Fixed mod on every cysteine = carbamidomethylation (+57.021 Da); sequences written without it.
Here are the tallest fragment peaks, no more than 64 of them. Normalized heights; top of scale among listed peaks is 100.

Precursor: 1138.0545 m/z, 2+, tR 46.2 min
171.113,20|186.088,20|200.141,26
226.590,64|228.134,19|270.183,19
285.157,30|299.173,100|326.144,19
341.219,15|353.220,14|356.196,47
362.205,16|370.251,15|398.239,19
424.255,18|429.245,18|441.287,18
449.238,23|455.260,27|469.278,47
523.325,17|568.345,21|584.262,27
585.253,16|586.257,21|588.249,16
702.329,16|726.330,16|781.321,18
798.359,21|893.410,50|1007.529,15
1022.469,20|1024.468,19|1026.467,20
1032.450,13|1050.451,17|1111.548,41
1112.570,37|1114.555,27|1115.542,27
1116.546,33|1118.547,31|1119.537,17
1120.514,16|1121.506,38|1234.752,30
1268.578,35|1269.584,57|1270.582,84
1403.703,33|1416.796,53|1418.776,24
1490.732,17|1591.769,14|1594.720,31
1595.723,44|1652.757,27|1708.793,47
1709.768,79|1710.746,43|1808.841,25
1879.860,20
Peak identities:
* 362.21 = y3 +SQK
* 449.24 = y4 +S
* 893.41 = y8
* 1024.47 = y9 +M
* 1268.58 = y11 +PF
* 171.11 = b2 +IG
* 299.17 = b3 +Q
* 398.24 = b4 +V
* 469.28 = b5 +A
* 568.35 = b6 +V
* 1007.53 = b12
* 1808.84 = b19-H2O
* 441.29 = a5
* 228.13 = internal AVG
* 270.18 = internal VAV
* 285.16 = internal GQV
* 326.14 = internal PGGN
* 356.20 = internal GQVA
Sequences that fit: {"IGQVAVGGPGGNPFMGQQMSSQK": "90%"}
Molecular formula: C96H155N29O31S2
Precursor mass error: +2.6 ppm
Backbone bonds with an ion: 10 of 22
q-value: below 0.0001
Order taken from the database: I1-G2, G7-N12, P13-F14, G16-M19, S21-K23

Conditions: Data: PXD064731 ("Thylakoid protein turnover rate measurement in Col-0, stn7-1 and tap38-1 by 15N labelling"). The specimen is from Arabidopsis thaliana. Sample details: strain: Col-0; genotype: wild type; treatment: 15N metabolic labelling. Digestion enzyme: trypsin. Data were collected with HCD fragmentation on Orbitrap Exploris 240.